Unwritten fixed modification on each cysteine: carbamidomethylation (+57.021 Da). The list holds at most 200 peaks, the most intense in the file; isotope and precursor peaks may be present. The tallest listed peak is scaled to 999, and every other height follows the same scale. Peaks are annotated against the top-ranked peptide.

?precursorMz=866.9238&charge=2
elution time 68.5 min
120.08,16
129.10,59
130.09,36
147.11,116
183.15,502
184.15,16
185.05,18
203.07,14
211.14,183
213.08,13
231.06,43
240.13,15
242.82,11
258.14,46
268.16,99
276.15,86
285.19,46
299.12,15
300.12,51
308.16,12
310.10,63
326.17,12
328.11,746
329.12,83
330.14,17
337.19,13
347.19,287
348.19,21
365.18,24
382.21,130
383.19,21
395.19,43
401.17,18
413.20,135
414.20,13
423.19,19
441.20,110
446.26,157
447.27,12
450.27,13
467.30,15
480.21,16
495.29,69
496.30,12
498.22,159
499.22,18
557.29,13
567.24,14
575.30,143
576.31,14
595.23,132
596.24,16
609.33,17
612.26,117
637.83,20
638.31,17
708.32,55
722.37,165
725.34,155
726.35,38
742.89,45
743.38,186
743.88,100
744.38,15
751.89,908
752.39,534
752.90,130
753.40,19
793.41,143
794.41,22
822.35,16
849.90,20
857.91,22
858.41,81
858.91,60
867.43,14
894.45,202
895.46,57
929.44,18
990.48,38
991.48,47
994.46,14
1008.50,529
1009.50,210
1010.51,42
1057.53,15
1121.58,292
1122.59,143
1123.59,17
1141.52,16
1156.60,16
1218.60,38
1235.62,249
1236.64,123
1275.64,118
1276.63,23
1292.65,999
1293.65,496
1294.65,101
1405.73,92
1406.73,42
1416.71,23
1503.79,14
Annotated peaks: 147.11 y(1) | 276.15 y(2) | 347.19 y(3) | 446.26 y(4) | 575.30 y(5) | 722.37 y(6) | 793.41 y(7) | 894.45 y(8) | 1008.50 y(9) | 1121.58 y(10) | 1235.62 y(11) | 1292.65 y(12) | 1405.73 y(13) | 751.89 y(14)++ | 231.06 b(2) | 328.11 b(3) | 441.20 b(4) | 498.22 b(5) | 612.26 b(6) | 725.34 b(7) | 129.10 y(1)-H2O | 130.09 y(1)-NH3 | 258.14 y(2)-H2O | 557.29 y(5)-H2O | 990.48 y(9)-H2O | 991.48 y(9)-NH3 | 1218.60 y(11)-NH3 | 637.83 y(12)-H2O++ | 638.31 y(12)-NH3++ | 742.89 y(14)-H2O++ | 743.38 y(14)-NH3++ | 310.10 b(3)-H2O | 423.19 b(4)-H2O | 480.21 b(5)-H2O | 595.23 b(6)-NH3 | 708.32 b(7)-NH3 | 822.35 b(8)-NH3 | 1141.52 b(11)-NH3 | 203.07 a(2) | 300.12 a(3) | 413.20 a(4) | 857.91 precursor-H2O++ | 858.41 precursor-NH3++ | 183.15 int(PI-CO) | 211.14 int(PI) | 213.08 int(DP) | 268.16 int(PIG) | 326.17 int(DPI) | 382.21 int(PIGN) | 383.19 int(DPIG) | 495.29 int(PIGNL) | 609.33 int(PIGNLN) | 120.08 imm. F | 184.15 int(PI-CO) isotope | 329.12 b(3) isotope | 348.19 y(3) isotope | 414.20 a(4) isotope | 447.27 y(4) isotope | 496.30 int(PIGNL) isotope | 499.22 b(5) isotope | 576.31 y(5) isotope | 596.24 b(6)-NH3 isotope | 726.35 b(7) isotope | 743.88 y(14)-NH3++ isotope | 744.38 y(14)-NH3++ 2nd isotope | 752.39 y(14)++ isotope | 752.90 y(14)++ 2nd isotope | 753.40 y(14)++ 3rd isotope | 794.41 y(7) isotope | 858.91 precursor-NH3++ isotope | 895.46 y(8) isotope | 1009.50 y(9) isotope | 1010.51 y(9) 2nd isotope | 1122.59 y(10) isotope | 1123.59 y(10) 2nd isotope | 1293.65 y(12) isotope | 1294.65 y(12) 2nd isotope | 1406.73 y(13) isotope
Peptide: DDPIGNLNTAFEVAEK - 99%
PTMs: none
Elemental formula: C75H117N19O28
Calculated mass: 1731.8315 Da
Precursor error: +0.9 ppm
Bonds covered: 14 of 15
Organism: Mus musculus
Stretches of unproven order: none

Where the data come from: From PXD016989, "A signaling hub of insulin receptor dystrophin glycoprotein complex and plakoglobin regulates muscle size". The biological material was derived from Mus musculus. The study asks how plakoglobin, the dystrophin glycoprotein complex and the insulin receptor form a signaling assembly that controls mouse skeletal muscle size. Plakoglobin-containing protein complexes from mouse muscle were purified by chromatography (gel filtration, anion exchange or 6His-plakoglobin pull-down), separated by SDS-PAGE and identified by mass spectrometry. Conditions of this sample: extract: anion exchange (Resource Q) protein complex fraction, SDS-PAGE lane in-gel digest. The proteins underwent trypsin digestion. Fragmentation was carried out by HCD, with Q Exactive as the instrument.